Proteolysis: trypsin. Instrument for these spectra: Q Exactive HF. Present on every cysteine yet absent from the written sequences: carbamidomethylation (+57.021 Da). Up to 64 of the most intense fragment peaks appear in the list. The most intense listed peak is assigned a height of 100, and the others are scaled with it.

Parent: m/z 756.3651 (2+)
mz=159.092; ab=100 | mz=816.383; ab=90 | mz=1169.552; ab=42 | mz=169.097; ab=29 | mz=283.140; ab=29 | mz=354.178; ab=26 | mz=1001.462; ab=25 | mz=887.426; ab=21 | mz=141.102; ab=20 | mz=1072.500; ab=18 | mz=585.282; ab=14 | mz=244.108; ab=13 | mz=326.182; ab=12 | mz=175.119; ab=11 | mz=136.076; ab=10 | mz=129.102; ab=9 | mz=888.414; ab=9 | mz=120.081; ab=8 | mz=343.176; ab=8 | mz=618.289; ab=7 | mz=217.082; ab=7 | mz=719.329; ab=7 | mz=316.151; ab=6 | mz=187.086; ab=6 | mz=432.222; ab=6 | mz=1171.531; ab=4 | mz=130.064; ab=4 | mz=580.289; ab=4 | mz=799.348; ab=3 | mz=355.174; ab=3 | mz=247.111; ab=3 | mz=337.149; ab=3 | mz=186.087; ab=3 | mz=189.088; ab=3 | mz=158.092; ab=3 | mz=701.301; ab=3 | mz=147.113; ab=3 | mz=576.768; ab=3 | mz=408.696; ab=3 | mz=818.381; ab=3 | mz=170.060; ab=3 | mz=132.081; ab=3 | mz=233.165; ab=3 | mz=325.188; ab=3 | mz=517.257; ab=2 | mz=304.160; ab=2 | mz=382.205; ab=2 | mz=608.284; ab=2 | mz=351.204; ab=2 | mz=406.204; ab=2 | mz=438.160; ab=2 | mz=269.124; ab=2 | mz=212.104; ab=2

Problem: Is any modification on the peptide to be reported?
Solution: No, nothing to report.

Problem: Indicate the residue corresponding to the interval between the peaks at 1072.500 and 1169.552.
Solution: Spacing 97.052 -> proline (P), residue mass 97.053.

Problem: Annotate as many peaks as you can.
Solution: a2 (129.102), internal PA-CO (141.102), y1-NH3 (158.092), Imm-W (159.092), internal PA (169.097), y1 (175.119), internal AN (186.087), internal GW (244.108), internal PAN (283.140), y2 (304.160), b3 (343.176), internal PANA (354.178), internal WPA (355.174), y7^2 (408.696), y3 (432.222), y11-NH3^2 (576.768), y11^2 (585.282), b6-NH3 (608.284), y5 (618.289), y6 (719.329), y7-NH3 (799.348), y7 (816.383), y8 (887.426), y9 (1001.462), y10 (1072.500), y11 (1169.552)

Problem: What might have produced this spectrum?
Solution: VGWPANAPTGEQER [confident, 99%]

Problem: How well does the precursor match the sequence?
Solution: m/z calculated: 756.3655. Resulting error: -0.5 ppm.

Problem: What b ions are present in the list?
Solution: b3.

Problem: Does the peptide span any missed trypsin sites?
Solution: Missed sites: 0.

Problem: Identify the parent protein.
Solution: CBBY-like protein (LOC100816266, I1JXF1), residues 146 to 159 (not unique: other genes encoding it, 1).